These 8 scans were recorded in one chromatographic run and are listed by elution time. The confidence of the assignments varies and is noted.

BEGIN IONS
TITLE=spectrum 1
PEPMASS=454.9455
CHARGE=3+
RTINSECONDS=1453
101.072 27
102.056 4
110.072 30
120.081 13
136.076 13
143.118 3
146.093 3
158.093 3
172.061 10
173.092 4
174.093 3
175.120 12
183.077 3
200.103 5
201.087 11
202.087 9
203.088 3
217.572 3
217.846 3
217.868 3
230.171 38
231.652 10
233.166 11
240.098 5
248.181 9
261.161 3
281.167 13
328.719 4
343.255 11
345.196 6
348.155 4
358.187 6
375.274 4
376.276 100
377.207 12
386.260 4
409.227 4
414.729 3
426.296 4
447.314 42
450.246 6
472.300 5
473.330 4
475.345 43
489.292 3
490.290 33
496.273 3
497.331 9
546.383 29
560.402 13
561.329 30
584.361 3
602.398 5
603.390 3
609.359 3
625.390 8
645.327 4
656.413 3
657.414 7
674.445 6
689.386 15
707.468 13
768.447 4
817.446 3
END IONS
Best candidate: (+229.16)-M(+15.99)LAQQAVK(+229.16), confident, 99%
Molecular formula: C54[13C]8H109N13[15N]2O16S
Mass error: +2.9 ppm
Intensity explained: 51%
Cleavages seen: 7 of 7
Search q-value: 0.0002
Neutral mass: 1361.815 Da
Fragment matches:
101.072 immonium Q
230.171 cleaved tag
376.276 y1+
377.207 b1+
426.296 b2-CH4SO+
475.345 y2+
490.290 b2+
497.331 b3-CH4SO+
546.383 y3+
561.329 b3+
625.390 b4-CH4SO+
657.414 y4-NH3+
674.445 y4+
689.386 b4+
817.446 b5+

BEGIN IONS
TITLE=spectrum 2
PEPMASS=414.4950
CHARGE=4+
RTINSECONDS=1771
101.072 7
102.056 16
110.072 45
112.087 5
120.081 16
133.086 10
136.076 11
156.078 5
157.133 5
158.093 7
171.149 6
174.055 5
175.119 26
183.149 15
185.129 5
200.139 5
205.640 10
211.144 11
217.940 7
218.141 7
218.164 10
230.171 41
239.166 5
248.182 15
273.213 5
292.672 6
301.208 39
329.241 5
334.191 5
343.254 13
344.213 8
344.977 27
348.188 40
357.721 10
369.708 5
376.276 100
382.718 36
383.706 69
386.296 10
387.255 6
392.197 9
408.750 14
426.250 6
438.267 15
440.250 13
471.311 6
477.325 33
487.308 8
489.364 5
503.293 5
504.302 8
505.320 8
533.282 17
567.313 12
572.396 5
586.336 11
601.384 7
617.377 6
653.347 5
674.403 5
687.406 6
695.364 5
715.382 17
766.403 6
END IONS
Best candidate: (+229.16)-AHEQALADLTK(+229.16), confident, 99%
Molecular formula: C67[13C]8H125N17[15N]2O22
Mass error: +3.2 ppm
Intensity explained: 54%
Cleavages seen: 9 of 10
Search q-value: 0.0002
Neutral mass: 1653.951 Da
Fragment matches:
101.072 immonium Q
102.056 immonium E
110.072 immonium H
157.133 int(AL-CO)
185.129 int(AL)
230.171 cleaved tag
239.166 y2++
273.213 a1+
301.208 b1+
344.213 y4-H2O++
348.188 b4++
376.276 y1+
383.706 b5++
438.267 b2+
440.250 b6++
477.325 y2+
533.282 b8++
567.313 b3+
572.396 y3-H2O+
695.364 b4+
766.403 b5+

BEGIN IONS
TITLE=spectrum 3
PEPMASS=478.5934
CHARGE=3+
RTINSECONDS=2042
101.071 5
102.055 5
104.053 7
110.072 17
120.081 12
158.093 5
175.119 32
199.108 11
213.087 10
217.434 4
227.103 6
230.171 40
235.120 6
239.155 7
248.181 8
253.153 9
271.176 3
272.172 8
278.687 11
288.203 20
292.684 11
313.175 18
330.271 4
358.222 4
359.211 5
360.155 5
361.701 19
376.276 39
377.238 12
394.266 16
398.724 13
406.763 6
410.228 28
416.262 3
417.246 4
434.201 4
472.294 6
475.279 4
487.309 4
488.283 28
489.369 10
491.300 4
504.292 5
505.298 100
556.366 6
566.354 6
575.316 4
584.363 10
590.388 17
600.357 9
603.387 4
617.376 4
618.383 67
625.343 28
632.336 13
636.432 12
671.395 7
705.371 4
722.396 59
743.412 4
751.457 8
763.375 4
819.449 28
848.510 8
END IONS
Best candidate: (+229.16)-ELQAMSEQLR, fairly confident, 90%
Molecular formula: C57[13C]4H105N16[15N]O20S
Mass error: +2.6 ppm
Intensity explained: 19%
Cleavages seen: 8 of 9
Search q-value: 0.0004
Neutral mass: 1432.758 Da
Fragment matches:
101.071 immonium Q
102.055 immonium E
104.053 immonium M
158.093 y1-NH3+
175.119 y1+
230.171 cleaved tag
271.176 y2-NH3+
288.203 y2+
359.211 b1+
416.262 y3+
472.294 b2+
600.357 b3+
632.336 y5+
671.395 b4+
763.375 y6+

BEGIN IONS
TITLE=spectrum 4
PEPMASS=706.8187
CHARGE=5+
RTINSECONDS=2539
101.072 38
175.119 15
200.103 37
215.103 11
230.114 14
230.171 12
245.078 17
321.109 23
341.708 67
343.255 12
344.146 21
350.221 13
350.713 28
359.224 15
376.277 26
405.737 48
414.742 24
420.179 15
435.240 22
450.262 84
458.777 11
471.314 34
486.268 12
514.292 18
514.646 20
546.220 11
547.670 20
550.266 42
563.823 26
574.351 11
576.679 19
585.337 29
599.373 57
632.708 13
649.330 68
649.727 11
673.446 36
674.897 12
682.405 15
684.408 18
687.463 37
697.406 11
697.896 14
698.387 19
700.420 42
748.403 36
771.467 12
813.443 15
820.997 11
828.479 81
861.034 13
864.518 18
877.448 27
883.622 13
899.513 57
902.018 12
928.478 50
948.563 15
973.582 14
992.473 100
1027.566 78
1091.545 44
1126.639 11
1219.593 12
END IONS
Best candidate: (+229.16)-K(+229.16)K(+229.16)ENQPEVSPALQLLQNHDPISK(+229.16), fairly confident, 90%
Molecular formula: C146[13C]16H269N37[15N]4O45
Mass error: +3.7 ppm
Intensity explained: 15%
Cleavages seen: 7 of 22
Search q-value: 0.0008
Neutral mass: 3529.057 Da
Fragment matches:
101.072 immonium Q
230.171 cleaved tag
376.277 y1+
514.646 b7+++
547.670 b8+++
576.679 b9+++
632.708 b11+++
673.446 y4+
697.406 y10++
771.467 b7++
820.997 b8++
864.518 b9++
902.018 y14++
948.563 b11++
Likely co-fragmented peptide: (+229.16)-LQQTQAQVDEVVDIM(+15.99)R (3+, m/z 706.71): y1+ 175.119, y3+ 435.240, b2+ 471.314, y4+ 550.266, b3+ 599.373, y5+ 649.330, b4+ 700.420, y6+ 748.403, b5+ 828.479, y7+ 877.448, b6+ 899.513, y8+ 992.473, y9+ 1091.545, b8+ 1126.639, y10+ 1219.593

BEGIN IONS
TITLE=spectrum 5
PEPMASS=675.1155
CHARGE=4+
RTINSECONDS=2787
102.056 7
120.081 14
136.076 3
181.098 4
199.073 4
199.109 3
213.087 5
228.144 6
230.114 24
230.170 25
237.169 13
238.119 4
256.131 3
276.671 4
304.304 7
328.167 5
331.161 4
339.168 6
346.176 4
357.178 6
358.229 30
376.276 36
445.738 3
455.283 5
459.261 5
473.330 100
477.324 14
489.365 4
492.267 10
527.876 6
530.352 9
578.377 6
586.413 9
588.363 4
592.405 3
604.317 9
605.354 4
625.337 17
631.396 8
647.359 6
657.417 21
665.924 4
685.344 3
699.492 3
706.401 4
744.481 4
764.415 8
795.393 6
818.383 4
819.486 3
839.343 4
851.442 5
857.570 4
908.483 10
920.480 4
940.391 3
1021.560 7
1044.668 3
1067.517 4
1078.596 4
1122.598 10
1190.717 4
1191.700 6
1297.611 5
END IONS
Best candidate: (+229.16)-QPPPDSSEETPSATPTFIIPK(+229.16), confident, 99%
Molecular formula: C116[13C]8H195N25[15N]2O39
Mass error: +0.5 ppm
Intensity explained: 54%
Cleavages seen: 11 of 20
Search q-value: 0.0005
Neutral mass: 2696.433 Da
Fragment matches:
102.056 immonium E
120.081 immonium F
181.098 int(TP-H2O)
199.109 int(TP)
213.087 int(PD)
230.170 cleaved tag
237.169 y2++
238.119 int(PSA-H2O)
256.131 int(PSA)
328.167 int(PTF-H2O)
346.176 int(PTF)
357.178 int(TPSA)
358.229 b1+
376.276 y1+
455.283 b2+
459.261 int(PTFI)
473.330 y2+
586.413 y3+
699.492 y4+
764.415 b5+
851.442 b6+
1044.668 y7+
1067.517 b8+
1297.611 b10+
Likely co-fragmented peptide: (+229.16)-FDITIGPK(+229.16) (2+, m/z 674.92): b2+ 492.267, y3+ 530.352, b3+ 605.354, b4+ 706.401, y5+ 744.481, b5+ 819.486, y6+ 857.570

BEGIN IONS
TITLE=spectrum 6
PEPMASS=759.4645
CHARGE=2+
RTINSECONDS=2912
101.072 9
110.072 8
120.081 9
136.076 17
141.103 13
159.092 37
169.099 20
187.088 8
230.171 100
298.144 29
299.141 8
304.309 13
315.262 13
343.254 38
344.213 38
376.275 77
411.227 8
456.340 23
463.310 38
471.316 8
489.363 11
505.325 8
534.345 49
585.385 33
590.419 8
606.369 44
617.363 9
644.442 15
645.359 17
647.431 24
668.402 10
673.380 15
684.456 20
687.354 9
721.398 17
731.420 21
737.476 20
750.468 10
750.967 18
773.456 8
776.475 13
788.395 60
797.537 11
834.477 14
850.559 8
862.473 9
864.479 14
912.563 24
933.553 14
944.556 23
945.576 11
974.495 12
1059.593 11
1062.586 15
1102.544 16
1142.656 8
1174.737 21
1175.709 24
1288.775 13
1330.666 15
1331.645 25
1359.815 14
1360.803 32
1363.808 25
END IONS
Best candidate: (+229.16)-LLEVLDTEK(+229.16), confident, 99%
Molecular formula: C63[13C]8H122N12[15N]2O21
Mass error: +1.7 ppm
Intensity explained: 37%
Cleavages seen: 8 of 8
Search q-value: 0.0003
Neutral mass: 1516.914 Da
Fragment matches:
230.171 cleaved tag
315.262 a1+
343.254 b1+
376.275 y1+
456.340 b2+
505.325 y2+
585.385 b3+
606.369 y3+
684.456 b4+
721.398 y4+
750.468 parent-H2O++
750.967 parent-H2O++ M+1
797.537 b5+
834.477 y5+
912.563 b6+
933.553 y6+
1062.586 y7+
1142.656 b8+

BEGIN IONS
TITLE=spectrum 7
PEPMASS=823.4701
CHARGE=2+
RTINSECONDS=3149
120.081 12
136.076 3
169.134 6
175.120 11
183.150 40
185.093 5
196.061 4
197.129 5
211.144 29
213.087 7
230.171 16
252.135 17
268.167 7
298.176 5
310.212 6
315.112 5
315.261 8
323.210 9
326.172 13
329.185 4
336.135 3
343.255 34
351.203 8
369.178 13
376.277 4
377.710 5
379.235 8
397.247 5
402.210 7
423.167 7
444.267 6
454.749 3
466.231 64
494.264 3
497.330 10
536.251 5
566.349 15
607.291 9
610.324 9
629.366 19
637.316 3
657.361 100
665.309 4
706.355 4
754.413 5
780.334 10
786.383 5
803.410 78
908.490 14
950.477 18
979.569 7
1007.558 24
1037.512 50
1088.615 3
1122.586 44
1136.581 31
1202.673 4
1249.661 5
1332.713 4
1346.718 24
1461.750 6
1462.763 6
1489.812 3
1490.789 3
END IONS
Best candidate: (+229.16)-VDIVQAVWSPFR, tentative, 60%
Neutral mass: 1644.926 Da
Fragment matches:
120.081 immonium F
175.120 y1+
230.171 cleaved tag
402.210 y3-NH3+
444.267 b2+
1202.673 y10+

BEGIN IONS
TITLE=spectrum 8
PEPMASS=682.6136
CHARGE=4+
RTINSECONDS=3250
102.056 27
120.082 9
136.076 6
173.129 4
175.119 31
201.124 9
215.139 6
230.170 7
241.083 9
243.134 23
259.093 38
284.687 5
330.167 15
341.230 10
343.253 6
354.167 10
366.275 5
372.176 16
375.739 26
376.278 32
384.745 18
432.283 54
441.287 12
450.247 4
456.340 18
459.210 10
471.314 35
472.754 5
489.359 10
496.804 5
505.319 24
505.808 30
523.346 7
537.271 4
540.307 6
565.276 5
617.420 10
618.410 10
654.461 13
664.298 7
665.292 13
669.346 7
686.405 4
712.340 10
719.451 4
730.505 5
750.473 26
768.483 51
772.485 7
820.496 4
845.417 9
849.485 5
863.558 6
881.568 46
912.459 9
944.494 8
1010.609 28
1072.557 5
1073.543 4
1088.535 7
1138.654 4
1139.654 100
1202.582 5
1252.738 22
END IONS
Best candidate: (+229.16)-LIPEM(+15.99)DQIFTDVEMTTLEK(+229.16), fairly confident, 90%
Molecular formula: C115[13C]8H201N23[15N]2O39S2
Mass error: +3.3 ppm
Intensity explained: 16%
Cleavages seen: 9 of 18
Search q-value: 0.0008
Neutral mass: 2726.425 Da
Fragment matches:
102.056 immonium E
120.082 immonium F
230.170 cleaved tag
343.253 b1+
376.278 y1+
456.340 b2+
505.319 y2+
618.410 y3+
719.451 y4+
820.496 y5+
944.494 b6+
1072.557 b7+

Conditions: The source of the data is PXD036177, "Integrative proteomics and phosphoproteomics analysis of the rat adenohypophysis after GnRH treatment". The specimen is from Rattus norvegicus. The sample: material: adenohypophysis; multiplexed conditions: negative control and GnRH (gonadorelin) treated. Proteolytic enzyme: trypsin. Fragmentation was carried out by HCD, with Q Exactive HF as the instrument.